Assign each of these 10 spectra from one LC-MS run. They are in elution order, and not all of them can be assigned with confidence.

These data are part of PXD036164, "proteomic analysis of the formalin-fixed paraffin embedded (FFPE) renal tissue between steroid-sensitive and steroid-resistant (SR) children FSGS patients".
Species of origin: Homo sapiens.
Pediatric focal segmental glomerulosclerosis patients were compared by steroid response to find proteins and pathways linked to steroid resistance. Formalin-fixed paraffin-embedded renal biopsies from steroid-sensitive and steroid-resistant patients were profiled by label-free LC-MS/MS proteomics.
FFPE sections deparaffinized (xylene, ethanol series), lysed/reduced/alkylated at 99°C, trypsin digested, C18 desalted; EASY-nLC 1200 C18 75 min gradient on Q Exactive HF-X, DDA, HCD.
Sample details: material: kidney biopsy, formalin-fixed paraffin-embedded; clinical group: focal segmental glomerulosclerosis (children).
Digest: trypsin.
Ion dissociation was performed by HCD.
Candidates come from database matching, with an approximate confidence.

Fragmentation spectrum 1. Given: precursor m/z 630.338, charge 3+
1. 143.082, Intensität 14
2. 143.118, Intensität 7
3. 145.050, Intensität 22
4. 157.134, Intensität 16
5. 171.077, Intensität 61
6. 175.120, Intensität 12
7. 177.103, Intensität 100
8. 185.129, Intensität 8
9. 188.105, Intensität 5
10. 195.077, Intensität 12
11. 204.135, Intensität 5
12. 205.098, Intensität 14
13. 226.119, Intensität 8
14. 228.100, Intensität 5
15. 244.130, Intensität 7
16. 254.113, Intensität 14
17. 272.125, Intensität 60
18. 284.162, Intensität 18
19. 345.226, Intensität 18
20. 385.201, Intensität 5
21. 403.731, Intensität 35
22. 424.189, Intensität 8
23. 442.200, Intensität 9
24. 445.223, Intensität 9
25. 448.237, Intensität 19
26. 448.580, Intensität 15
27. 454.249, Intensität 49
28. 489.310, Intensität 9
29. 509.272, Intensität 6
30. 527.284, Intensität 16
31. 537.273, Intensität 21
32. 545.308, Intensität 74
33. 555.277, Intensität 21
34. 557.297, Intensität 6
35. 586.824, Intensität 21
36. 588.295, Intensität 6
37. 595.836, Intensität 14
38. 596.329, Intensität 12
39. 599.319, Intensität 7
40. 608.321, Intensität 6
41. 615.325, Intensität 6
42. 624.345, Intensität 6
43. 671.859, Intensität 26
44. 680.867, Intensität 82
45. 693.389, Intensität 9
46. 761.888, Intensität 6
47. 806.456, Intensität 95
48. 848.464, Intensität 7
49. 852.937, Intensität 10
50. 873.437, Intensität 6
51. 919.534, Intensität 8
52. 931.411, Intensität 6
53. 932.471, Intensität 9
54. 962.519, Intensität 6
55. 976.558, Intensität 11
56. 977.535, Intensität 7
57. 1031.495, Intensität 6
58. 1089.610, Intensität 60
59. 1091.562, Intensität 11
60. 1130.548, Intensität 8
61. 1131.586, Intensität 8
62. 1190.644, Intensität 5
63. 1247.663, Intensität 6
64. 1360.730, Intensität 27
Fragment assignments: none
Possible identities: not identified

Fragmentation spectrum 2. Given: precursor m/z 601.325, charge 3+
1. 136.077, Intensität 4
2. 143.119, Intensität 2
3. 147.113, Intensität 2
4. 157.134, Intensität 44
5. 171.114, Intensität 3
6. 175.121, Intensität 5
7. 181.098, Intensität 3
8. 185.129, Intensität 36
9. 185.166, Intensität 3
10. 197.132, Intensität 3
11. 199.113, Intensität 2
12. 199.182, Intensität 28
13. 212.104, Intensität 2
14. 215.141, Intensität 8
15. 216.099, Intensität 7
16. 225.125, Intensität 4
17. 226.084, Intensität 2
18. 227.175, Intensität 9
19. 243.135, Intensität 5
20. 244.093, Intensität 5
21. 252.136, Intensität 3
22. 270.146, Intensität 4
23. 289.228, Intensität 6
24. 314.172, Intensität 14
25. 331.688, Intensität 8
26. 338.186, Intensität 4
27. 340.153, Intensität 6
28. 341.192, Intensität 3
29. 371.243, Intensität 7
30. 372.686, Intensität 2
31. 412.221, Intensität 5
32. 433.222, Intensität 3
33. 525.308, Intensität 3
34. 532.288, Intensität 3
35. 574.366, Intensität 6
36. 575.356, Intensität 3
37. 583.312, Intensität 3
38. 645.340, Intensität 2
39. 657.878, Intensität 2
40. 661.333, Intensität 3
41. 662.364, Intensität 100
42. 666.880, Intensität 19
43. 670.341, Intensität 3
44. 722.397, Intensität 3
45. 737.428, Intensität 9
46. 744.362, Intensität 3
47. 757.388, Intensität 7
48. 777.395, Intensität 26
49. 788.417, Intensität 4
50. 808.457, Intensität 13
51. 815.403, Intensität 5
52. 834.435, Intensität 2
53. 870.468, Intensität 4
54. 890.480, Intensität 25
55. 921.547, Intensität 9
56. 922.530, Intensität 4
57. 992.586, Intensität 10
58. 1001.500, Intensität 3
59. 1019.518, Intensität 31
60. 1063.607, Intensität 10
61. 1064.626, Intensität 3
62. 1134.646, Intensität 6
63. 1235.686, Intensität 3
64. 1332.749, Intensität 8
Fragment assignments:
- 175.12: y1
- 371.24: y3
- 583.31: y5
- 670.34: y6
- 757.39: y7
- 870.47: y8
- 433.22: b4
- 532.29: b5
- 661.33: b6
- 744.36: b7-H2O
- 372.69: b7-H2O++
- 815.40: b8-H2O
Possible identities:
* (fo)-HPAVVETAVISSPDPVR [low]

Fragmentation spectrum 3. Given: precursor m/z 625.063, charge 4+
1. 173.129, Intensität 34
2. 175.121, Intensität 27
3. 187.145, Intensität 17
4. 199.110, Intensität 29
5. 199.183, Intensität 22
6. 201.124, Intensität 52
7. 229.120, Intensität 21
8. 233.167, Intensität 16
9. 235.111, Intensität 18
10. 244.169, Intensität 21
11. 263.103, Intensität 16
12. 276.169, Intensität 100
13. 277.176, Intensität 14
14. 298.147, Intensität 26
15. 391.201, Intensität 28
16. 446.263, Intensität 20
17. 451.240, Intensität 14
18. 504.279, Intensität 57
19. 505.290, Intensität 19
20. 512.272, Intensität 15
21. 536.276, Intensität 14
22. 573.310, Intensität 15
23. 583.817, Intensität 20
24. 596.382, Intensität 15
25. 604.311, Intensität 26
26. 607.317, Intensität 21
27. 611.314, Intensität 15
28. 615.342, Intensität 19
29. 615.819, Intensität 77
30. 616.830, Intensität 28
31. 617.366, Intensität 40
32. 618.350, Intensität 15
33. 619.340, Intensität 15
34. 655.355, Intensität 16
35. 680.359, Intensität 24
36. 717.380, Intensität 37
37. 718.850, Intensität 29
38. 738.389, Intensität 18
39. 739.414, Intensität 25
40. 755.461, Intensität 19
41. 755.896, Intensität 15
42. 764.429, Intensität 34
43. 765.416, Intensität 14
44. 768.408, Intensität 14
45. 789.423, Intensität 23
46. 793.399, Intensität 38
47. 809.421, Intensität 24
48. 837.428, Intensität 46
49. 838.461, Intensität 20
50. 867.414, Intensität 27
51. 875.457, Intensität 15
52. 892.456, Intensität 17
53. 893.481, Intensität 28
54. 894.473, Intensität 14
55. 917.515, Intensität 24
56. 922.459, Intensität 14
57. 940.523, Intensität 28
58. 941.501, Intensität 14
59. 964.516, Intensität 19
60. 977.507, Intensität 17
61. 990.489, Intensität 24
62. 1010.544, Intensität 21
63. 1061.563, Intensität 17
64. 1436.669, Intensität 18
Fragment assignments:
- 175.12: y1
- 276.17: y2
- 391.20: y3
- 504.28: y4
- 617.37: y5
- 764.43: y6
- 893.48: y7
- 964.52: y8
- 1061.56: y9
- 922.46: b9
- 1436.67: b13
- 718.85: b13++
- 867.41: b16++
- 875.46: y7-H2O
Possible identities:
* (cam)-VSGQGLHEGHTFEPAEFIIDTR [very low]
* VSGQGLH(cam)EGHTFEPAEFIIDTR [very low]
The site of the modification is ambiguous.

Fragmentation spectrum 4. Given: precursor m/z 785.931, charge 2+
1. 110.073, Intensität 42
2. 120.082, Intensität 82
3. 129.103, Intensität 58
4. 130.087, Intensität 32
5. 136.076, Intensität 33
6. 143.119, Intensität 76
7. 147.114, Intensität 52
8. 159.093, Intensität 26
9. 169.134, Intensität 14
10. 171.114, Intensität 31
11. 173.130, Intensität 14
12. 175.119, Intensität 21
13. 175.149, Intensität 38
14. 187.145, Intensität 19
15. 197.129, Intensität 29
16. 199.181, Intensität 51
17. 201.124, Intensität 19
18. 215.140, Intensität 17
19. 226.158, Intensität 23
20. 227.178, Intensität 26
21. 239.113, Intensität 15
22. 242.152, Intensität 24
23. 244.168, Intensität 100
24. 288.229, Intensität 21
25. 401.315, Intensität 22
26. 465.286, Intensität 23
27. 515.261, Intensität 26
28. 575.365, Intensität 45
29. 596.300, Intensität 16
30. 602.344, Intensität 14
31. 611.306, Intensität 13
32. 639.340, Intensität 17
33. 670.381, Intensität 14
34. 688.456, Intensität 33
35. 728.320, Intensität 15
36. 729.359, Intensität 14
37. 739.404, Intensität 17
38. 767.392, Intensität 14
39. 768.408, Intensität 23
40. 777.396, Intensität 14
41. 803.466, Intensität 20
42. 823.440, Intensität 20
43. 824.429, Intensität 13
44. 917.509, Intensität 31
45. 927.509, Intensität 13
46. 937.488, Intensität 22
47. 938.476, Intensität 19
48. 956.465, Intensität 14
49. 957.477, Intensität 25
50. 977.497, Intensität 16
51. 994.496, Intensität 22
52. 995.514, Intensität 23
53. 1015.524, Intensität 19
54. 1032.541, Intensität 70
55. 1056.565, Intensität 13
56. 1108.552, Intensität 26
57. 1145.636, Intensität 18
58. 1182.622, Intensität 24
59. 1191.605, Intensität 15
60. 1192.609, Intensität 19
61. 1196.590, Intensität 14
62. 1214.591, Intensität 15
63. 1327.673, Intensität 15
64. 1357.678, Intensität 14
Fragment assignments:
- 147.11: y1
- 244.17: y2
- 1056.57: y10
- 1357.68: y12
- 515.26: b4
- 957.48: b8
- 1214.59: b11
- 1327.67: b12
- 129.10: y1-H2O
- 130.09: y1-NH3
- 197.13: b2-NH3
- 1196.59: b11-H2O
- 777.40: prec-NH3++
- 242.15: int ALG
- 159.09: W immonium
Possible identities:
* AK(me)WDAWNALGSLPK [low]

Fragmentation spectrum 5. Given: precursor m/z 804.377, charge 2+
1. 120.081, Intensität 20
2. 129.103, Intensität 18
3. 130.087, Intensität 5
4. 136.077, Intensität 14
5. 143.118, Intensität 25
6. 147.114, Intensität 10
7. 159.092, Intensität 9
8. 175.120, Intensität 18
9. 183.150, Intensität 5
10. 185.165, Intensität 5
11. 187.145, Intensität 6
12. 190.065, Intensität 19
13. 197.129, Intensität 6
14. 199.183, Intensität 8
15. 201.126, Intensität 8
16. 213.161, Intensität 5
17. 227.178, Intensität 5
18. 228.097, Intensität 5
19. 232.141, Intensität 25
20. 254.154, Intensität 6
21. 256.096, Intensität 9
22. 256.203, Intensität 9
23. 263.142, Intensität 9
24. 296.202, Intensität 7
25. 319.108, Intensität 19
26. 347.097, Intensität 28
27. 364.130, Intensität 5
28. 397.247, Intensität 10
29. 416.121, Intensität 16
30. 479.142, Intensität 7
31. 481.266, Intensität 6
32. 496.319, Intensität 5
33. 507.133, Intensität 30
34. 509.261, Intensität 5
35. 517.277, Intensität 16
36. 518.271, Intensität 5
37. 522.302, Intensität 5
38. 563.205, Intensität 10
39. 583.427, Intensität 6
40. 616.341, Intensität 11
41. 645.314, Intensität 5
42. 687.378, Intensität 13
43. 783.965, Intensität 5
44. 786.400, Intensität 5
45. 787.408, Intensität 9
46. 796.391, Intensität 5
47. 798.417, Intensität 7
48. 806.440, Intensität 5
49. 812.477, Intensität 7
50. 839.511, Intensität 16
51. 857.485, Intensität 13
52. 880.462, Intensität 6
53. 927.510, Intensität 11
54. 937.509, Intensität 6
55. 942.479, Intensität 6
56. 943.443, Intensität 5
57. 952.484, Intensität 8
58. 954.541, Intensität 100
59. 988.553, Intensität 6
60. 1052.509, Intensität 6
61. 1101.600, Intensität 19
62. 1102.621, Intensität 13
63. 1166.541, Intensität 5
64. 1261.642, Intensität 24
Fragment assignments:
- 175.12: y1
- 232.14: y2
- 517.28: y5
- 616.34: y6
- 687.38: y7
- 857.49: y9
- 954.54: y10
- 1101.60: y11
- 1261.64: y12
- 347.10: b2
- 507.13: b3
- 937.51: y10-NH3
- 190.07: a1
- 319.11: a2
- 479.14: a3
- 120.08: F immonium
Possible identities:
* (cam)-C(cam)EC(cam)FPGLAVGLDGR [moderate]

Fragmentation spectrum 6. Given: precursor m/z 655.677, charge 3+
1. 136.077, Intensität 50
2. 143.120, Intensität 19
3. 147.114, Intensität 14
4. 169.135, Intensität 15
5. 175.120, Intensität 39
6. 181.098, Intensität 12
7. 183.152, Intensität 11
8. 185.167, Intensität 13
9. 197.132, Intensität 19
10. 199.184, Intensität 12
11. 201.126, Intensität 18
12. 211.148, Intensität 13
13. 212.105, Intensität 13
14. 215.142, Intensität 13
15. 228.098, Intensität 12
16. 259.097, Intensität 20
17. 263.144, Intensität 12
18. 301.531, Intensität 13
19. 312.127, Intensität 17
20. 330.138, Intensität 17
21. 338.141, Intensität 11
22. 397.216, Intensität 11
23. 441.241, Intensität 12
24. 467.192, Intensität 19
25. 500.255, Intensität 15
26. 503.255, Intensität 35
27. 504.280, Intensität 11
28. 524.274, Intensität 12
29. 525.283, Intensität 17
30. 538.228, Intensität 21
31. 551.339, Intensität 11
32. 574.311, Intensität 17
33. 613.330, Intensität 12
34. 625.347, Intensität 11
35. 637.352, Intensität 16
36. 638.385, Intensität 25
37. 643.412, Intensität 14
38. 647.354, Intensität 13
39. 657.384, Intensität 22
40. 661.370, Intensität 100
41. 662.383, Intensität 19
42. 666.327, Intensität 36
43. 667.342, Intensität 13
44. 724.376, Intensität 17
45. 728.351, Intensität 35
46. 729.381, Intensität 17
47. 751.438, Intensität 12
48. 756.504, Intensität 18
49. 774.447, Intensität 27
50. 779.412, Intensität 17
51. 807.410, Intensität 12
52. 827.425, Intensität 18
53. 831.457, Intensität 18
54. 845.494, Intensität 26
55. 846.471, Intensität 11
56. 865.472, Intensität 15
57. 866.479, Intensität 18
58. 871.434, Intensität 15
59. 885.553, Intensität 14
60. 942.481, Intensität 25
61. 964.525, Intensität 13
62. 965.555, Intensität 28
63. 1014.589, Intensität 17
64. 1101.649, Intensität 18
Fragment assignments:
- 175.12: y1
- 503.26: y5
- 666.33: y6
- 779.41: y7
- 942.48: y8
- 613.33: b5
- 728.35: b6
- 827.43: b7
- 724.38: y13-H2O++
- 143.12: a1
- 136.08: Y immonium
Possible identities:
* (cam)-LAEELDVPVYLYGEAAR [low]

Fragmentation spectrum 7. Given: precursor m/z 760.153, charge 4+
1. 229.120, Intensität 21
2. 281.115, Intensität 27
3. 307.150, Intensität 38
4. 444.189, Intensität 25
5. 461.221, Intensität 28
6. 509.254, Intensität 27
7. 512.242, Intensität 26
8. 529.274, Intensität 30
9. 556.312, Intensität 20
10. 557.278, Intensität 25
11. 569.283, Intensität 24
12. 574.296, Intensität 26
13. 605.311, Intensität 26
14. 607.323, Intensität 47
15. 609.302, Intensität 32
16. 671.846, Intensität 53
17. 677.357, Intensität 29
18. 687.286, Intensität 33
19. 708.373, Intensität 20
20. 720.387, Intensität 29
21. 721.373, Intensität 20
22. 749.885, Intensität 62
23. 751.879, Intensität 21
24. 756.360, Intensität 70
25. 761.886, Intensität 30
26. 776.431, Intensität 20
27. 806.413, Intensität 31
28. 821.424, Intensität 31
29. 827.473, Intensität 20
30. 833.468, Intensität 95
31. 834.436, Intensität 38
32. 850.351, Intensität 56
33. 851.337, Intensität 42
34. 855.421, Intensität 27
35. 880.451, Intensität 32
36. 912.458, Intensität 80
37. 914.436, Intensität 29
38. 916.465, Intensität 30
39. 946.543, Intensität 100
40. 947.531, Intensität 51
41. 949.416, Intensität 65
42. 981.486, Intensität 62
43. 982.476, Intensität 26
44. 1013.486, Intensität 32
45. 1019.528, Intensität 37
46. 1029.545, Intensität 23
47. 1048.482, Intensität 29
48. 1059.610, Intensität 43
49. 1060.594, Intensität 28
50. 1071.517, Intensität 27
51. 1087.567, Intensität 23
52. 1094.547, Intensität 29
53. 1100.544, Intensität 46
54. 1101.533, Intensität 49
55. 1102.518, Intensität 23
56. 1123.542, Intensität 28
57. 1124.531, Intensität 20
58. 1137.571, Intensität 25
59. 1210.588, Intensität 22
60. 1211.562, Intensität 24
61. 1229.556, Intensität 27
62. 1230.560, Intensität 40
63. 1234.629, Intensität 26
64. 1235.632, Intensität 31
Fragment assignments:
- 916.47: y9
- 509.25: y10++
- 671.85: y13++
- 721.37: y14++
- 749.89: y15++
- 806.41: y16++
- 1137.57: b11
- 834.44: b8-H2O
Possible identities:
* LPVQTSPEGLDAAFIGVPLDTGTSN(deam)RPGAR [low]

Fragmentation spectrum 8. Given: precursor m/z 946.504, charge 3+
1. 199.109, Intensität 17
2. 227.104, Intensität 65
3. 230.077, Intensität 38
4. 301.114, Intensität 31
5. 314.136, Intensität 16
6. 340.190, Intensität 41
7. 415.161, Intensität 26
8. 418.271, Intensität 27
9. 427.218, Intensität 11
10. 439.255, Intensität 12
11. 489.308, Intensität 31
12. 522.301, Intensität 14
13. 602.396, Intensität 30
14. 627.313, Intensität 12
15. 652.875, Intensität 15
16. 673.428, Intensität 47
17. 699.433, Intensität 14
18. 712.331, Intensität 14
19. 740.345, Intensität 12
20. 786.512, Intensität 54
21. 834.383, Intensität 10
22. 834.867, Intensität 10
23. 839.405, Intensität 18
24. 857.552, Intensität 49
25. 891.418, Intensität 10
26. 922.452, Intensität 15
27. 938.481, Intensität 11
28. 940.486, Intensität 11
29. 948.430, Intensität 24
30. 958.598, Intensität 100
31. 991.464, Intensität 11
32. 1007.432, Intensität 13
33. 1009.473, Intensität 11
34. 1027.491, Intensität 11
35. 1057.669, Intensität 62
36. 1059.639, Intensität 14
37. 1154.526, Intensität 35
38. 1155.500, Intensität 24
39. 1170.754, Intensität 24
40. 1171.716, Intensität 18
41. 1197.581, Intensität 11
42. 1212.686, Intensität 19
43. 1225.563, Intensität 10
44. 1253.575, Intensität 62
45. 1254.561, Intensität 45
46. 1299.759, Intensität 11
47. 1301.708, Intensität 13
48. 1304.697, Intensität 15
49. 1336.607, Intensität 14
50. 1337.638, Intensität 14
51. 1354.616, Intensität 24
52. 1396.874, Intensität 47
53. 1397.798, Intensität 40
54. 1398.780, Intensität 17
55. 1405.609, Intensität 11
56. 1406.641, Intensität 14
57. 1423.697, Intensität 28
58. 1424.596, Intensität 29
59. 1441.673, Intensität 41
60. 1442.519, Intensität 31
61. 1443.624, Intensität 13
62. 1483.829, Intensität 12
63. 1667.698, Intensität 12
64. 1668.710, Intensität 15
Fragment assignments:
- 418.27: y4
- 489.31: y5
- 602.40: y6
- 673.43: y7
- 786.51: y8
- 857.55: y9
- 958.60: y10
- 1057.67: y11
- 1170.75: y12
- 1396.87: y14
- 1304.70: y25++
- 230.08: b2
- 301.11: b3
- 415.16: b4
- 1007.43: b9
- 1253.58: b11
- 1354.62: b12
- 1441.67: b13
- 834.38: b15++
- 1336.61: b12-H2O
- 1424.60: b13-NH3
- 712.33: b13-H2O++
- 1225.56: a11
- 940.49: prec-H2O+++
- 199.11: int PE-CO
- 227.10: int PE
- 314.14: int SPE
- 340.19: int PEI
- 439.26: int PEIV
- 740.35: int PETH(cam)AF
Possible identities:
* NDANPETH(cam)AFVTSPEIVTALAIAGTLK [moderate]
* NDANPE(cam)THAFVTSPEIVTALAIAGTLK [very low]
The site of the modification is ambiguous.

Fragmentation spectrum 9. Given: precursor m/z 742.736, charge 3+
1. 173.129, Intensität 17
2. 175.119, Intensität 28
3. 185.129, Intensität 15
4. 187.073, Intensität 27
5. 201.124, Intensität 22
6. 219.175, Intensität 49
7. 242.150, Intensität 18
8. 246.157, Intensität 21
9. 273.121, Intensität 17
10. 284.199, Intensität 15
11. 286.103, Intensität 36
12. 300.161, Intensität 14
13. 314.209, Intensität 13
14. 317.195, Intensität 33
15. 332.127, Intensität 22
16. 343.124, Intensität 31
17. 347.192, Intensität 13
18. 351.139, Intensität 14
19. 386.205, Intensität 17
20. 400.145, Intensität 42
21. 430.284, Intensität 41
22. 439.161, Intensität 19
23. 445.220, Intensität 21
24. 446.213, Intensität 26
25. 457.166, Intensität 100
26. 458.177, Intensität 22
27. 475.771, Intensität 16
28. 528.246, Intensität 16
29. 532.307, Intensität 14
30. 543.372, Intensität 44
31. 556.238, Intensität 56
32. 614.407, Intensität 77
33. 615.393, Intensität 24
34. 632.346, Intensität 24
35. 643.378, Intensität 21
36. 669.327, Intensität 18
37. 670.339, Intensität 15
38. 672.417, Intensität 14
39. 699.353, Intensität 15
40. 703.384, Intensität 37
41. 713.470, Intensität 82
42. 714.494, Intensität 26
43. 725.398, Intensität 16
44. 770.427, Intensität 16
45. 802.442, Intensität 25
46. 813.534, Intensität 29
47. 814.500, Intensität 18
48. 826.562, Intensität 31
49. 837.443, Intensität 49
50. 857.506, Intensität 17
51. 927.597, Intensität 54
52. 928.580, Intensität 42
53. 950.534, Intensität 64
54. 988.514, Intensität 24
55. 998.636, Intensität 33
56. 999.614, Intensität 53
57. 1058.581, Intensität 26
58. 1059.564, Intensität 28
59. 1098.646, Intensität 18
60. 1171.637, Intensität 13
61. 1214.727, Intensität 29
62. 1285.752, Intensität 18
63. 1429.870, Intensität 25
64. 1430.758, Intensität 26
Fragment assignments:
- 175.12: y1
- 246.16: y2
- 317.20: y3
- 430.28: y4
- 543.37: y5
- 614.41: y6
- 713.47: y7
- 826.56: y8
- 927.60: y9
- 998.64: y10
- 1214.73: y12
- 1285.75: y13
- 643.38: y13++
- 286.10: b3
- 343.12: b4
- 400.15: b5
- 457.17: b6
- 556.24: b7
- 669.33: b8
- 300.16: y3-NH3
- 770.43: y16-H2O++
- 439.16: b6-H2O
- 528.25: a7
- 185.13: int AL
- 187.07: int GE
- 242.15: int IQ
- 273.12: int QGS
- 284.20: int LVA
- 314.21: int TLV
- 386.21: int IQGS
Possible identities:
* (fo)-AGEGGGVIQGSASEATLVALLAAR [high]
Calculated mass: 2225.1652 Da
Intensity explained: 53%
Bond coverage: 18 of 23
Residues the ladder does not order: A1-E3, Q9-S11, S13-E14

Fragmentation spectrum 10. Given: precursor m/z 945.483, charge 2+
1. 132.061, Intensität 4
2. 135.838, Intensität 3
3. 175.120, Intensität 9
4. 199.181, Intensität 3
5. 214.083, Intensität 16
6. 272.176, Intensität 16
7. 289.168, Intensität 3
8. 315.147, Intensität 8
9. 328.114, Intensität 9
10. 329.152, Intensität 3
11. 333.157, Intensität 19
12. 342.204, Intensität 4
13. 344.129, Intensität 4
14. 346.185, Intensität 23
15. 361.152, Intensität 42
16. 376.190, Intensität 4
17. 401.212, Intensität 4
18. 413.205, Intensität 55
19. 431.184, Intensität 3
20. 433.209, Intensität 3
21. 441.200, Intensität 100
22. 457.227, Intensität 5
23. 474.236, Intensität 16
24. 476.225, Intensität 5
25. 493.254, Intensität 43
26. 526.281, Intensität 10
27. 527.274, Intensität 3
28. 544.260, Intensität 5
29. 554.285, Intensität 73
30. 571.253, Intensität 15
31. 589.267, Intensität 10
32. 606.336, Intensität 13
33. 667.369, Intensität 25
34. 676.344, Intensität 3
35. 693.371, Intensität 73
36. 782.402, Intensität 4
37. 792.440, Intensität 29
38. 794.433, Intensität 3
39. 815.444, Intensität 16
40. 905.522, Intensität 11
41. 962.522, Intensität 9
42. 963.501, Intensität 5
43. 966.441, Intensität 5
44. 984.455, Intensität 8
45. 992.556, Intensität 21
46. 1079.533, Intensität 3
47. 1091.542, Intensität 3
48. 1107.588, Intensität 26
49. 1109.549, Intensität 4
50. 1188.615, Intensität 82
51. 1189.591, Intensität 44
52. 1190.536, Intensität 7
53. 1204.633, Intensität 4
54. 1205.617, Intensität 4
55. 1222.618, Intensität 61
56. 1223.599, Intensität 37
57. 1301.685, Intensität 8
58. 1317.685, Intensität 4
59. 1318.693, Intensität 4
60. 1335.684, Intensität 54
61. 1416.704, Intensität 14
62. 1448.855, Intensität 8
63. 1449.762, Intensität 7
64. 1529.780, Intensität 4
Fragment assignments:
- 175.12: y1
- 272.18: y2
- 401.21: y3
- 815.44: y7
- 962.52: y8
- 1091.54: y9
- 1188.62: y10
- 1301.69: y11
- 1416.70: y12
- 1529.78: y13
- 214.08: b2
- 361.15: b3
- 474.24: b4
- 589.27: b5
- 554.29: y5-NH3
- 344.13: b3-NH3
- 571.25: b5-H2O
- 333.16: a3
- 342.20: int IDL
- 376.19: int FID
- 433.21: int GFID
Possible identities:
* (fo)-QGFIDLPEFPFGLEPR [high]
Calculated mass: 1888.9360 Da
Intensity explained: 33%
Bond coverage: 11 of 15
Residues the ladder does not order: Q1-G2, P10-L13